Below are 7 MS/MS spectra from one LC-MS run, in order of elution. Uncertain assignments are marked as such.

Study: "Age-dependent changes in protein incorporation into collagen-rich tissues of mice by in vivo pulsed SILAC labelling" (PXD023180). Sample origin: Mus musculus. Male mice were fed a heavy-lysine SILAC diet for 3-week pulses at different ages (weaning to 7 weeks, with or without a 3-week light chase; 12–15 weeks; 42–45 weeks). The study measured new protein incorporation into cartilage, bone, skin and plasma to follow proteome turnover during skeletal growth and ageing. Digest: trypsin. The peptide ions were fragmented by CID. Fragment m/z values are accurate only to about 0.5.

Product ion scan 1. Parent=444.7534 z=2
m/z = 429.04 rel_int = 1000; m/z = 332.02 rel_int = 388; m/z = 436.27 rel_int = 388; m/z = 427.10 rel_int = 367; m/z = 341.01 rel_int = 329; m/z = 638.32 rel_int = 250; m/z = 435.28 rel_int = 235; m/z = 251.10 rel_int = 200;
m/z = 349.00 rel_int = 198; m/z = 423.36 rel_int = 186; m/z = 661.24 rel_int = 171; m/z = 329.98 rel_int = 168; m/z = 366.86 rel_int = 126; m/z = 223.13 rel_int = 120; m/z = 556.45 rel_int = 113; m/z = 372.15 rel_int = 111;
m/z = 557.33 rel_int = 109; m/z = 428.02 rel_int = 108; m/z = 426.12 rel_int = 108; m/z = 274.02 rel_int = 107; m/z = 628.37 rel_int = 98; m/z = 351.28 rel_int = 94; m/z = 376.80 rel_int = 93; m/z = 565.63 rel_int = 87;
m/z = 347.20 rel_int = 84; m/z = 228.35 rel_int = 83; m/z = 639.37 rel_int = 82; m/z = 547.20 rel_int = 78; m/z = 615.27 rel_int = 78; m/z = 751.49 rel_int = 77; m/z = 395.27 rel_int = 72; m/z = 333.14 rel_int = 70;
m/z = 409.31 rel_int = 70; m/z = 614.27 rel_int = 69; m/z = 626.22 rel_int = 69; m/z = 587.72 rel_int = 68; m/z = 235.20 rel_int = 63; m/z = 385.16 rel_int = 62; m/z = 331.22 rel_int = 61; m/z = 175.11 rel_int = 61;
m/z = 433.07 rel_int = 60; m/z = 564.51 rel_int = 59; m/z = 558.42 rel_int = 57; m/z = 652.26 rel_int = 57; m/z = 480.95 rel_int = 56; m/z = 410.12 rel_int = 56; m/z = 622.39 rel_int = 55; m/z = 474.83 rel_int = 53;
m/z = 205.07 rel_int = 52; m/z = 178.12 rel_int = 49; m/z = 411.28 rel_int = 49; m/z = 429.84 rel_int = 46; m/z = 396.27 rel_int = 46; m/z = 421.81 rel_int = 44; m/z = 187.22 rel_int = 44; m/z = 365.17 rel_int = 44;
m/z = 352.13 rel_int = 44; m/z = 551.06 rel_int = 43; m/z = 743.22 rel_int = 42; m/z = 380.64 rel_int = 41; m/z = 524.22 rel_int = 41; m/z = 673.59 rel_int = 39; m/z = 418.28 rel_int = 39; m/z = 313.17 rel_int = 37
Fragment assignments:
mz,ion
524.22,y5
638.32,y6
751.49,y7
251.10,b2
365.17,b3
622.39,b6
347.20,b3-H2O
547.20,b5-H2O
223.13,a2
639.37,y6 13C
Rank 1: HLNLSGNK[Label:13C(6)]
ID confidence: secure, 99%
Other possibilities: -
Calculated mass: 887.4920 Da; Error: +0.2 ppm

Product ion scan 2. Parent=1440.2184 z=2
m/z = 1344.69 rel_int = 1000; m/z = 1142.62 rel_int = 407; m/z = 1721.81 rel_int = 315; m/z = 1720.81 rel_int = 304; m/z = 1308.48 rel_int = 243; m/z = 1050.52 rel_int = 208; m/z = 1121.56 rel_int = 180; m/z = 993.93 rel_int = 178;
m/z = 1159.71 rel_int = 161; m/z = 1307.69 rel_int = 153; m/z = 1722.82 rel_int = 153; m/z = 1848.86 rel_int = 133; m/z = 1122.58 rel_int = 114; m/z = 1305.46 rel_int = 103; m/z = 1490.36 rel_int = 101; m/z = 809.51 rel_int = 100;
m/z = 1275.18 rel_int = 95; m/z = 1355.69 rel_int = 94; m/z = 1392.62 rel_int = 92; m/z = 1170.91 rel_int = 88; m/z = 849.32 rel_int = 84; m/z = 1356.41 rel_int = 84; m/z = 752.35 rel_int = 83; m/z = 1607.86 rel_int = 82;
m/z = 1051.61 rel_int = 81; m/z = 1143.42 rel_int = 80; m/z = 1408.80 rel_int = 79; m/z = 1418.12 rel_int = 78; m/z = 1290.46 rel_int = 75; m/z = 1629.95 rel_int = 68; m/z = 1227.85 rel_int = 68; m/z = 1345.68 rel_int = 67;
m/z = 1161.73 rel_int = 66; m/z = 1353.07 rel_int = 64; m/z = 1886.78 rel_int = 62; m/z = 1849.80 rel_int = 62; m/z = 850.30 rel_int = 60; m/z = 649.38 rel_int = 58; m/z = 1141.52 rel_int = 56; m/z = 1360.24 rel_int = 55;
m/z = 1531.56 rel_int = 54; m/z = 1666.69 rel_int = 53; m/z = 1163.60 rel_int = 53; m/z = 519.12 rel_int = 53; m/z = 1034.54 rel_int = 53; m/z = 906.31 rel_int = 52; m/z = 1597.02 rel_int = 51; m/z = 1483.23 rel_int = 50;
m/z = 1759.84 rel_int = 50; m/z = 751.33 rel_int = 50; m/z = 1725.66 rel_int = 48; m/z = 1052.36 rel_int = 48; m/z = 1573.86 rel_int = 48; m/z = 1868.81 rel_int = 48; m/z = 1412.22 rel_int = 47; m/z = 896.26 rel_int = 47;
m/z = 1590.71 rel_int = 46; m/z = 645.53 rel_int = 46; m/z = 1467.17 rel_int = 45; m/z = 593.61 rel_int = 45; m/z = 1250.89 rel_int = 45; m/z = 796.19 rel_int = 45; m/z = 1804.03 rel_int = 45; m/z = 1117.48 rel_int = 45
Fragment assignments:
mz,ion
752.35,y8
809.51,y9
1050.52,y12
1121.56,y13
1307.69,y15
1607.86,y18
1720.81,y19
1848.86,y21
1142.62,y26 2+
1170.91,y27 2+
1227.85,y28 2+
1159.71,b14
1629.95,b19
1886.78,b22
1590.71,y18-NH3
1141.52,b14-H2O
1868.81,b22-H2O
1051.61,y12 13C
1122.58,y13 13C
1721.81,y19 13C
1849.80,y21 13C
Rank 1: GLTGPIGPP[Oxidation]GPAGAP[Oxidation]GDKGEAGPSGPPGPTGAR
ID confidence: outside chance, 35%
Other possibilities: -

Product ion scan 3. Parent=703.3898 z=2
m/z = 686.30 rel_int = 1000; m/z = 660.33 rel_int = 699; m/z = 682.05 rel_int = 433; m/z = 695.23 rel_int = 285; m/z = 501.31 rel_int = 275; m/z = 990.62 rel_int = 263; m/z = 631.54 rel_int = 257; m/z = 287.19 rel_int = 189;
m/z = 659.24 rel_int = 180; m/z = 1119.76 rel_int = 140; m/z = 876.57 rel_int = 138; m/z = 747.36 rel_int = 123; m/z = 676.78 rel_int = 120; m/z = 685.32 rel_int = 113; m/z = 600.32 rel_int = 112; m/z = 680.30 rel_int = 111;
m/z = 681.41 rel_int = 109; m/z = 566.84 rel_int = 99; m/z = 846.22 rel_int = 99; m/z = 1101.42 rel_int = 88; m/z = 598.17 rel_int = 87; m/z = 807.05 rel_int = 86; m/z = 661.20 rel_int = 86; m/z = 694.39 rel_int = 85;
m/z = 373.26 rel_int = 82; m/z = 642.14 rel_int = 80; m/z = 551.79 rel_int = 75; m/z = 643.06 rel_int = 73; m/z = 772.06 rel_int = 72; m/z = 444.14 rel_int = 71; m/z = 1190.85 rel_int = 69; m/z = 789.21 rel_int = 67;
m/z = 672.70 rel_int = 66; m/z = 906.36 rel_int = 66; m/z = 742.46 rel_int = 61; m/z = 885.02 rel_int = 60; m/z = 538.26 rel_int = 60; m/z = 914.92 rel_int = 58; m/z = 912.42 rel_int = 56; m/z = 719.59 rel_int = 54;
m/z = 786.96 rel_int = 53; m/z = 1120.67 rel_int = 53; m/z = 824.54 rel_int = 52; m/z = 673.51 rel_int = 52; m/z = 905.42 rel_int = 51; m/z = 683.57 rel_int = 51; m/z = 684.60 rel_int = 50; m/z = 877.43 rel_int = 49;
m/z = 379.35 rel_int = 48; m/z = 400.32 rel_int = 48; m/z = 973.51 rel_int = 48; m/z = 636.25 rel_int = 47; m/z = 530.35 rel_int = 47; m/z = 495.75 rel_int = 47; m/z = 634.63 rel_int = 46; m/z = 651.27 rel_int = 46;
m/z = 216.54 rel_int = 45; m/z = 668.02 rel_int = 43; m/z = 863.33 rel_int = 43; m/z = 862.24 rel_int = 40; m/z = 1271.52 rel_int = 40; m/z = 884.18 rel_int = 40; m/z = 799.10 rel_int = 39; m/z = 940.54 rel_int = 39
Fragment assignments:
mz,ion
400.32,y3
501.31,y4
600.32,y5
747.36,y6
876.57,y7
990.62,y8
1119.76,y9
1190.85,y10
530.35,b5
659.24,b6
905.42,b8
973.51,y8-NH3
642.14,b6-NH3
789.21,b7-NH3
1101.42,b10-H2O
287.19,y2 or b3
694.39,precursor-H2O 2+
695.23,precursor-NH3 2+
1120.67,y9 13C
Rank 1: TNAENEFVTIK[Label:13C(6)]K[Label:13C(6)]
ID confidence: secure, 99%
Other possibilities: -
Calculated mass: 1404.7652 Da; Error: -0.1 ppm

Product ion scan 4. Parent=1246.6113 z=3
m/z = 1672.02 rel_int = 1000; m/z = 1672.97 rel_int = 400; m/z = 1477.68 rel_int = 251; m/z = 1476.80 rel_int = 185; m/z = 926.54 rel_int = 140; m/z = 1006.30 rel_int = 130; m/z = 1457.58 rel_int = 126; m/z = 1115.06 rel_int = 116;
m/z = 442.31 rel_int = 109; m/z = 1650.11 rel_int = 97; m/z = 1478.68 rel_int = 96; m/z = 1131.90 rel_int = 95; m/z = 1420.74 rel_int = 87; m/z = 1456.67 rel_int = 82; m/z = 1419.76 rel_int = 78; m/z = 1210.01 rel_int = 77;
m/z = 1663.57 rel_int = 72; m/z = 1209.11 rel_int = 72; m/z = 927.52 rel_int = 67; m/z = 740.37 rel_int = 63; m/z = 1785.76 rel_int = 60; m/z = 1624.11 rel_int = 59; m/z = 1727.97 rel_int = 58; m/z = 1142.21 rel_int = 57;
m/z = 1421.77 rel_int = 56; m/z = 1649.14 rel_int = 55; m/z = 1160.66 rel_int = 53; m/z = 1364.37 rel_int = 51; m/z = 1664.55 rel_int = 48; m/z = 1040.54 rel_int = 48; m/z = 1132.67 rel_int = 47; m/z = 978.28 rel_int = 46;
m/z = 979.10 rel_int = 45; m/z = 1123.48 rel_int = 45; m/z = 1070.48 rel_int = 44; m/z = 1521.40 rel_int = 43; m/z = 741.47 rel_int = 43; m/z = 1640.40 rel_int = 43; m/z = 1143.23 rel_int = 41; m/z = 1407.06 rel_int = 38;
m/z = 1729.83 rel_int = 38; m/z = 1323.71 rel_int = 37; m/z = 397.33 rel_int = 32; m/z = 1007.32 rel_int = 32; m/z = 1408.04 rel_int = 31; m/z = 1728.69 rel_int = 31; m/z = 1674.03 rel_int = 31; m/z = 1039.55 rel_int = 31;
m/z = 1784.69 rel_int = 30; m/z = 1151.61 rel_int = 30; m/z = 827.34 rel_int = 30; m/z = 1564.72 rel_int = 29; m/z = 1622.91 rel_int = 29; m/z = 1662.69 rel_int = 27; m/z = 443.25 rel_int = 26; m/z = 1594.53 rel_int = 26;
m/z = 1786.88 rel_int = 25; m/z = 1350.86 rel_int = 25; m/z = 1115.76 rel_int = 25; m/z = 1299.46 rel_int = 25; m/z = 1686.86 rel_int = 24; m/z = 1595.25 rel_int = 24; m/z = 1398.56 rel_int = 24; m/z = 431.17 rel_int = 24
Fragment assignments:
mz,ion
442.31,y4
740.37,y7
926.54,y9
1039.55,y10
1419.76,y14
1476.80,y15
1686.86,y17
1006.30,y21 2+
1142.21,y24 2+
1456.67,y30 2+
1594.53,y32 2+
1622.91,y33 2+
397.33,b5
827.34,b9
1727.97,b18
1784.69,b19
1131.90,b24 2+
1649.14,b35 2+
443.25,y4 13C
927.52,y9 13C
1420.74,y14 13C
Rank 1: GGPGQPGFEGEQGTRGSQGPP[Oxidation]GPIGPP[Oxidation]GLIGEQGIP[Oxidation]GPR
ID confidence: outside chance, 30%
Other possibilities: -

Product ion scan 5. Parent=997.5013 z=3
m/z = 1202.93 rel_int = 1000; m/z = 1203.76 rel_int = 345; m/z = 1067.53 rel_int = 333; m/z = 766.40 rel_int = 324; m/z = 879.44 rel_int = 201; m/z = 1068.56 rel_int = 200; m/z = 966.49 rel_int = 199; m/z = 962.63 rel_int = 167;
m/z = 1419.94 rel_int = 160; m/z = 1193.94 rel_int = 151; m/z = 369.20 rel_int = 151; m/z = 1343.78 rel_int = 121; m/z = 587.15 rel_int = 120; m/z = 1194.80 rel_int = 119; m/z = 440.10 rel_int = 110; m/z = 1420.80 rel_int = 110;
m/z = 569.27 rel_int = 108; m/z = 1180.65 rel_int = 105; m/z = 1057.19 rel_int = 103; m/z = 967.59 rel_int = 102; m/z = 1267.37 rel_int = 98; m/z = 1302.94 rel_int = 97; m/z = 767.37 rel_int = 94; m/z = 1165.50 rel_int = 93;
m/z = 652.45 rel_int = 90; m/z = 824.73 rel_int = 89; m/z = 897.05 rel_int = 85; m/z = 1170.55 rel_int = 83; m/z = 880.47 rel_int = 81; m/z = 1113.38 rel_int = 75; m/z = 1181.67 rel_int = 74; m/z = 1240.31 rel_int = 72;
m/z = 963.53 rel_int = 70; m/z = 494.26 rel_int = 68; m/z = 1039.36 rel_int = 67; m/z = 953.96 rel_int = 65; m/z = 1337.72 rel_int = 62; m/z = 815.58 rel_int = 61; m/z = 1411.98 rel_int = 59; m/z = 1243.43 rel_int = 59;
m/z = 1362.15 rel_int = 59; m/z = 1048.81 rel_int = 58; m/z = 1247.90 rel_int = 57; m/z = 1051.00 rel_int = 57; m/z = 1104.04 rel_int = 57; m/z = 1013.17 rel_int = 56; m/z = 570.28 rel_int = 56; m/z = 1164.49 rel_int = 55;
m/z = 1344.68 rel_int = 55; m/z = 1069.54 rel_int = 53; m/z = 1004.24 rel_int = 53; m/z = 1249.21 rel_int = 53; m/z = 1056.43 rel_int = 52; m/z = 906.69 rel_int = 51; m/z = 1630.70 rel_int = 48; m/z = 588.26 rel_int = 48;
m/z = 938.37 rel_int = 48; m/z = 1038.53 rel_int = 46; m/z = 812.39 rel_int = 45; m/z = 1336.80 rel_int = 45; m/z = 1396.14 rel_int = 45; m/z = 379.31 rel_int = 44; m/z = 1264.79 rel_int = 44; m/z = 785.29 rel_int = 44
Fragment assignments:
mz,ion
379.31,y3
494.26,y4
652.45,y6
766.40,y7
879.44,y8
966.49,y9
1067.53,y10
1180.65,y11
1343.78,y12
1202.93,y23 2+
1267.37,y24 2+
1302.94,y25 2+
587.15,b5
824.73,b16 2+
962.63,b18 2+
1013.17,b19 2+
1056.43,b20 2+
1170.55,b22 2+
1249.21,b24 2+
1419.94,b27 2+
440.10,b4-H2O
569.27,b5-H2O
1630.70,b16-NH3
897.05,b17-H2O 2+
1104.04,b21-H2O 2+
588.26,b5 13C
767.37,y7 13C
880.47,y8 13C
967.59,y9 13C
1068.56,y10 13C
1181.67,y11 13C
1344.68,y12 13C
Rank 1: EEQAEPDGTEVADK[Label:13C(6)]AAYLTSLNSADLLK[Label:13C(6)]
ID confidence: secure, 99%
Other possibilities: -
Calculated mass: 2989.4807 Da; Error: +0.5 ppm; Species: Mus musculus

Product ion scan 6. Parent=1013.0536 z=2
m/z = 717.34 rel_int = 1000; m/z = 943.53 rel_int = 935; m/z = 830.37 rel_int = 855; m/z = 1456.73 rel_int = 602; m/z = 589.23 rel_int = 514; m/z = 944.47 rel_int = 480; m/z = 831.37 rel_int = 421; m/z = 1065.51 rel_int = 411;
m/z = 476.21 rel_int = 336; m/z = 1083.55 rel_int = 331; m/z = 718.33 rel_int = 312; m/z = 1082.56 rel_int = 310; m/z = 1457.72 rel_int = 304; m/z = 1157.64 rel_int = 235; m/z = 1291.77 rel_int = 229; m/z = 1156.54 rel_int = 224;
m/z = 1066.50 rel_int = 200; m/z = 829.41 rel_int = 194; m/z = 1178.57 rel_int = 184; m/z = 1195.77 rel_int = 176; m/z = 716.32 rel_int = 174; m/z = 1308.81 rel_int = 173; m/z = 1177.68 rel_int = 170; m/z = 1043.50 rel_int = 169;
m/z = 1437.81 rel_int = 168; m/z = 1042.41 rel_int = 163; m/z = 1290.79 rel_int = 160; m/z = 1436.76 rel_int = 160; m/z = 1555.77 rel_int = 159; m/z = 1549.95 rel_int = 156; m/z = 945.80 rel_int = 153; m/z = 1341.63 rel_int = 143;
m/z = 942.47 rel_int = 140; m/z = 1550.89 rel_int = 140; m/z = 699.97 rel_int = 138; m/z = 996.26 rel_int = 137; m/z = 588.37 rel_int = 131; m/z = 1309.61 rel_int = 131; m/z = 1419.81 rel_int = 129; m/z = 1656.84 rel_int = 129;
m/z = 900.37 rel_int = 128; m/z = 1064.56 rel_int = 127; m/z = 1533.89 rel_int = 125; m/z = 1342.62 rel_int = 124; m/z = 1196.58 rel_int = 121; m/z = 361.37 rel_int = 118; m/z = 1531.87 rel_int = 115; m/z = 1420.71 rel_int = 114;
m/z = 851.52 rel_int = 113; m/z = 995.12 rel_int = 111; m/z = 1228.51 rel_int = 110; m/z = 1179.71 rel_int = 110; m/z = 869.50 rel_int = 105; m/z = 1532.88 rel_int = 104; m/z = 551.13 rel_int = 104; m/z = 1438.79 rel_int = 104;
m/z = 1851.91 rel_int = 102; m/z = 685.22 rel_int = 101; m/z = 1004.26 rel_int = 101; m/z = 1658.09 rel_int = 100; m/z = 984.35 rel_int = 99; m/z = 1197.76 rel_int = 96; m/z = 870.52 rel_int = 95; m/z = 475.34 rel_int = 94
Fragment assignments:
mz,ion
476.21,y4
589.23,y5
717.34,y6
830.37,y7
943.53,y8
1156.54,y10
1341.63,y12
1456.73,y13
1555.77,y14
1656.84,y15
829.41,y15 2+
869.50,b9
1082.56,b11
1195.77,b12
1308.81,b13
1436.76,b14
1549.95,b15
851.52,b9-H2O
1064.56,b11-H2O
1065.51,b11-NH3
1177.68,b12-H2O
1178.57,b12-NH3
1290.79,b13-H2O
1291.77,b13-NH3
1419.81,b14-NH3
1531.87,b15-H2O
1004.26,precursor-H2O 2+
718.33,y6 13C
831.37,y7 13C
944.47,y8 13C
1066.50,b11-NH3 13C
1179.71,b12-NH3 13C
1196.58,b12 13C
1309.61,b13 13C
1342.62,y12 13C
1420.71,b14-NH3 13C
1437.81,b14 13C
1457.72,y13 13C
1550.89,b15 13C
Rank 1: ILAATVDNANVLLQIDN[Deamidated]AR
ID confidence: favoured, 65%
Other possibilities: ILAATVDNANVLLQ[Deamidated]IDNAR (outside chance, 30%)
Species: Mus musculus

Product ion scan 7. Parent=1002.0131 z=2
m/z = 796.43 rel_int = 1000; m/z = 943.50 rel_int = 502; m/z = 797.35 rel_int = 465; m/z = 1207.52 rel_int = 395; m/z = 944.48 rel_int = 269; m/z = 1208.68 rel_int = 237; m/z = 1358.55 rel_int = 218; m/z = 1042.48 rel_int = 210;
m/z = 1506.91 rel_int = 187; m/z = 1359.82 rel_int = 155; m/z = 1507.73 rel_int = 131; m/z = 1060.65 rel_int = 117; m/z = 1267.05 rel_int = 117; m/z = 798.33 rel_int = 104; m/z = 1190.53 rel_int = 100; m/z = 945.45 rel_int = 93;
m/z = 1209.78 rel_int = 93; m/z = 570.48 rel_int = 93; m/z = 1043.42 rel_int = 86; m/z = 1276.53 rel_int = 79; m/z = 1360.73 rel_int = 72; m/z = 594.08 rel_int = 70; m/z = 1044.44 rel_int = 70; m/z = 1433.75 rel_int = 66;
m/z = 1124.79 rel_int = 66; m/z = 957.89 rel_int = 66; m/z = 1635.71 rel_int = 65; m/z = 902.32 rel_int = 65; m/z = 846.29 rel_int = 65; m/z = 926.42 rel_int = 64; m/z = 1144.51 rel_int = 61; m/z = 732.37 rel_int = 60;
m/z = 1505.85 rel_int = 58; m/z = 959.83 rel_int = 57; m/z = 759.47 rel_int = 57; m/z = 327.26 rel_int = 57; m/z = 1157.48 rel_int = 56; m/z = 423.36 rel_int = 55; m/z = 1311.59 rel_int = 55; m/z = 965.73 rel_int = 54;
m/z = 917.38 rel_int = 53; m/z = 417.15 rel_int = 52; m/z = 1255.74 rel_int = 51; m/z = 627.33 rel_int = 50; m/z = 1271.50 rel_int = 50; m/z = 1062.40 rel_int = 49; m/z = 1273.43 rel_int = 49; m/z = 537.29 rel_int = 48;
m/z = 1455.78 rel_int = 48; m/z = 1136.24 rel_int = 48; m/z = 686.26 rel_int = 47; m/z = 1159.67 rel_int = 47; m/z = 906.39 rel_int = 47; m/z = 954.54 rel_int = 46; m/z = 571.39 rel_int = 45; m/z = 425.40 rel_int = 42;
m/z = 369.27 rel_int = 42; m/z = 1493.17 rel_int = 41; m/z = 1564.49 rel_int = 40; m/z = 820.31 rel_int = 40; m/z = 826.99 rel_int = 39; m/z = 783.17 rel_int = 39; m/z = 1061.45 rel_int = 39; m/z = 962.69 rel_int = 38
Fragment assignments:
mz,ion
423.36,y3
570.48,y4
796.43,y6
943.50,y7
1042.48,y8
1157.48,y9
1271.50,y10
1358.55,y11
1505.85,y12
369.27,b4
732.37,b7
846.29,b8
1060.65,b10
1207.52,b11
1433.75,b13
926.42,y7-NH3
627.33,b6-H2O
1190.53,b11-NH3
571.39,y4 13C
797.35,y6 13C
1043.42,y8 13C
1208.68,b11 13C
Rank 1: IGVVQ[Deamidated]FSNDVFPEFYLK
ID confidence: probable, 90%
Other possibilities: -
Calculated mass: 2002.0088 Da; Error: +1.4 ppm; Species: Mus musculus